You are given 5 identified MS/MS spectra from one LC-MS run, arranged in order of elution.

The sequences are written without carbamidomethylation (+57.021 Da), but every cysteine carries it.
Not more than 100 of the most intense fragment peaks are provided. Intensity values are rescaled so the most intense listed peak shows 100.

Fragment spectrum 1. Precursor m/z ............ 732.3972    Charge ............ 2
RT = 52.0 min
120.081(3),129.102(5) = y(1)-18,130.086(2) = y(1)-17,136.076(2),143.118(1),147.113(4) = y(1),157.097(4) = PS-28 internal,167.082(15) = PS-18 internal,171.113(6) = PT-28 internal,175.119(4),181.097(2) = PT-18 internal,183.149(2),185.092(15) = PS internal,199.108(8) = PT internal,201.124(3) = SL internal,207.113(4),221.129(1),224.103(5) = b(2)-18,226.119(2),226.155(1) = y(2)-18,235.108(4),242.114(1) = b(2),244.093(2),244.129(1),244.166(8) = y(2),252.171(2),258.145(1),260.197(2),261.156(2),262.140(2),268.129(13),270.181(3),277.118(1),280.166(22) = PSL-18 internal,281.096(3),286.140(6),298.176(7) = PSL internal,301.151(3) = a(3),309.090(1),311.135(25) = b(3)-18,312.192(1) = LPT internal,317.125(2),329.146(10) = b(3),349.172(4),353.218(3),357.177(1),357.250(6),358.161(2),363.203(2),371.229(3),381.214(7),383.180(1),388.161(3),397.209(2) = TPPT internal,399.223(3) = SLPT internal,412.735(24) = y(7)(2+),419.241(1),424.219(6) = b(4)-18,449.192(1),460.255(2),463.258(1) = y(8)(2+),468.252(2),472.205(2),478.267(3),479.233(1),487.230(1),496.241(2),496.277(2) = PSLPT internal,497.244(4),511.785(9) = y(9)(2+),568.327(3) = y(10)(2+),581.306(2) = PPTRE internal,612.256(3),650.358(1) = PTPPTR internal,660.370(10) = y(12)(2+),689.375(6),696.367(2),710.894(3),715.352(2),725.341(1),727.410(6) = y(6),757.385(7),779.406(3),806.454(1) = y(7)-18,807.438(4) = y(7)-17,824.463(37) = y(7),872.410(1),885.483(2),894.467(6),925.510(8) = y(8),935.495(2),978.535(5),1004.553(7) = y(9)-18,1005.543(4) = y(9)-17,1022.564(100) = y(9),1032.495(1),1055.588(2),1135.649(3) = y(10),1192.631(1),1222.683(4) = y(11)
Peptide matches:
  [Carbamyl]-TPSLPTPPTREPK 99%

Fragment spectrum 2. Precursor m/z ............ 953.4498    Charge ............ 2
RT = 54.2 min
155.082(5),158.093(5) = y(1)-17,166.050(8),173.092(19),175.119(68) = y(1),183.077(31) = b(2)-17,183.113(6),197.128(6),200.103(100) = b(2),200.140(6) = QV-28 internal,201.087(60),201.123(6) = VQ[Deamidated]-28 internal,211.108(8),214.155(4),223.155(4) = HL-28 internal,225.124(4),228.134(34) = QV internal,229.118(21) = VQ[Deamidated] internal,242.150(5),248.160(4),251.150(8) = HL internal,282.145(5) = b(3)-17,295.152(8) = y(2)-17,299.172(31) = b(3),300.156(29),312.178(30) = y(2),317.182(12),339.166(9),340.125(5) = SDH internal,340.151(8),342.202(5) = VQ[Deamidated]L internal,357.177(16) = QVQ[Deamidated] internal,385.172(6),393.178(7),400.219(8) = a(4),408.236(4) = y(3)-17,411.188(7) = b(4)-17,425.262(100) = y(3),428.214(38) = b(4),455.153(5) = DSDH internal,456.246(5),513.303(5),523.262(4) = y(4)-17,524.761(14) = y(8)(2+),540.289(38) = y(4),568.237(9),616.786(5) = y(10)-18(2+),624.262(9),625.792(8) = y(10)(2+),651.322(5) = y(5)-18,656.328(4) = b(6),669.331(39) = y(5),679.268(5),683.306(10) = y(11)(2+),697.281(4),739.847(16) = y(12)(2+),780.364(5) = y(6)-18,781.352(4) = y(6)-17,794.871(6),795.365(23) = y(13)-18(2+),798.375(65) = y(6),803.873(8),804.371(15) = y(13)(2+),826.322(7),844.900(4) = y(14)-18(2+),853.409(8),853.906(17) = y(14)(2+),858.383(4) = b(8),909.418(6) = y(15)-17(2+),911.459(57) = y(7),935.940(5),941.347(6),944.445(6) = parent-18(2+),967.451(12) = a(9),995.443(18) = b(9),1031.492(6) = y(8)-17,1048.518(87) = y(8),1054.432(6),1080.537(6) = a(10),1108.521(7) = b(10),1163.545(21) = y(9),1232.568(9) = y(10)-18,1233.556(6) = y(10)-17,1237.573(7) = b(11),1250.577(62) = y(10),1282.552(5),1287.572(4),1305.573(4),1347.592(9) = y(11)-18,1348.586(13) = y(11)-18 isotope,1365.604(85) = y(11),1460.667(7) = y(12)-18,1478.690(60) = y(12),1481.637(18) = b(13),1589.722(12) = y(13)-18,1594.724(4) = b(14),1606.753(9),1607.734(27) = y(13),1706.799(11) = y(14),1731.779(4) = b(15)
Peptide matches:
  AQVQ[Deamidated]LDSDHLEEDIHR 99%

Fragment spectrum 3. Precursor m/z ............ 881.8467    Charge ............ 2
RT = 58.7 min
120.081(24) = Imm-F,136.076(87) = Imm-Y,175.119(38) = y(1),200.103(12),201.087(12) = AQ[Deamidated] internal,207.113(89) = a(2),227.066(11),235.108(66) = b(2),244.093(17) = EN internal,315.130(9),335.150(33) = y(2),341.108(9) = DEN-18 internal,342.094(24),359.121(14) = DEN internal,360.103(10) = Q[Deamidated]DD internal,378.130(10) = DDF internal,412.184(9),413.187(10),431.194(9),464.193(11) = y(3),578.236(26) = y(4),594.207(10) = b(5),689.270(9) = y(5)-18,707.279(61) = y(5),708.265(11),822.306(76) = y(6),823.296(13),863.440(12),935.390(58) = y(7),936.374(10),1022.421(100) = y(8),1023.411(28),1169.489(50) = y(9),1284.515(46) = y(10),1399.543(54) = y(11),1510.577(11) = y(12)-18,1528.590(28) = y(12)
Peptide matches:
  YAQ[Deamidated]DDFSLDENECR 99%

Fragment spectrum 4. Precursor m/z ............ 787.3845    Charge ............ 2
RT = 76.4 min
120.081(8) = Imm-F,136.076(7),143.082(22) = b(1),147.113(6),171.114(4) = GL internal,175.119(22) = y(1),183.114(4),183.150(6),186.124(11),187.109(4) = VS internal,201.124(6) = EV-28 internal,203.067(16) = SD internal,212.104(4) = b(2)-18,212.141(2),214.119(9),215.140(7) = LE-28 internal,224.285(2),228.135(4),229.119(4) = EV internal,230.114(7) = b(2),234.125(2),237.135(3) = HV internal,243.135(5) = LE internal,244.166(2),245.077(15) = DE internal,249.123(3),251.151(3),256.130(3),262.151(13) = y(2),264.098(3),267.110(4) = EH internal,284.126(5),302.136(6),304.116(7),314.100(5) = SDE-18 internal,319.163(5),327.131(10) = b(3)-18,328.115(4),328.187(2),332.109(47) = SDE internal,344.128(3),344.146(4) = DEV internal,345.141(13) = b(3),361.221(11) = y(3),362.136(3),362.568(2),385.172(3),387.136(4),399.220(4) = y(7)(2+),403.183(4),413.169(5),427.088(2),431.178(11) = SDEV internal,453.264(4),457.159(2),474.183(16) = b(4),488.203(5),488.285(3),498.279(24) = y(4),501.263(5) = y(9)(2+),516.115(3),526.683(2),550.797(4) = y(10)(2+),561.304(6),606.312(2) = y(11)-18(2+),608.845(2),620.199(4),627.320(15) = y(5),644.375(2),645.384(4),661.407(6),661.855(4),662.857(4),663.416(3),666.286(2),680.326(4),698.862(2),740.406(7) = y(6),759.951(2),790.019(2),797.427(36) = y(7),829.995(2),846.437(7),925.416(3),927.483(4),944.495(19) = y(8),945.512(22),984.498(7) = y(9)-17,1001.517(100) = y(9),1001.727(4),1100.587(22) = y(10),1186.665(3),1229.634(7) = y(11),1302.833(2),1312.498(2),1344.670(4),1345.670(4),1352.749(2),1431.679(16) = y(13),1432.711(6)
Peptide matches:
  [Carbamyl]-VSDEVGFGLEHVSR 99%

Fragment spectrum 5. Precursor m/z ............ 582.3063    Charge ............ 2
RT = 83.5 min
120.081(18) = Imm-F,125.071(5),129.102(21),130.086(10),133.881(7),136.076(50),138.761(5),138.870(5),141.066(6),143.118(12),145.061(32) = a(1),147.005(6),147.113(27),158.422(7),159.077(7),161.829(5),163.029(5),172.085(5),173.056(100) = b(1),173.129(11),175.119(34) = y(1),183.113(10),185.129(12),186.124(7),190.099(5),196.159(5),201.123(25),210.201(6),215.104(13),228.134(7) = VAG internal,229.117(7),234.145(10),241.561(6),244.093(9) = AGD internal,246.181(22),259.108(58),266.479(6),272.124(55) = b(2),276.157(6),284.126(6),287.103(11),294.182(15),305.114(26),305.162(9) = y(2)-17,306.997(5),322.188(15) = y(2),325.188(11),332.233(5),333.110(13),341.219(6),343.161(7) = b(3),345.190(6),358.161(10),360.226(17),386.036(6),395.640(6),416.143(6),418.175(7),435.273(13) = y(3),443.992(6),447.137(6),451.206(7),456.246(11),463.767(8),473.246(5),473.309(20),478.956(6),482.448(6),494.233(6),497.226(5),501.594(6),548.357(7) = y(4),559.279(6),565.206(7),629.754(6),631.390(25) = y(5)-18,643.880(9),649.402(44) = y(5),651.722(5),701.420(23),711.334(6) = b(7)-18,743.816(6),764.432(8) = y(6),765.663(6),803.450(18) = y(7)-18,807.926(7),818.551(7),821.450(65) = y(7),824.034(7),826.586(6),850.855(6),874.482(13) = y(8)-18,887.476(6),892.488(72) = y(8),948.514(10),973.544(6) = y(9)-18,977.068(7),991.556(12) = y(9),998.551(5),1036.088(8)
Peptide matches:
  [Carbamyl]-EVAGDTIIFR 99%

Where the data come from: Sample from Homo sapiens. Recorded for this sample: clinical group: histologically normal; time: fetal; material: brain; extract: basic reversed-phase peptide fractionation; method: basic reversed-phase fractionation, LTQ Orbitrap Elite; fraction: 01. Digestion of the proteins employed trypsin. Ions fragmented via HCD.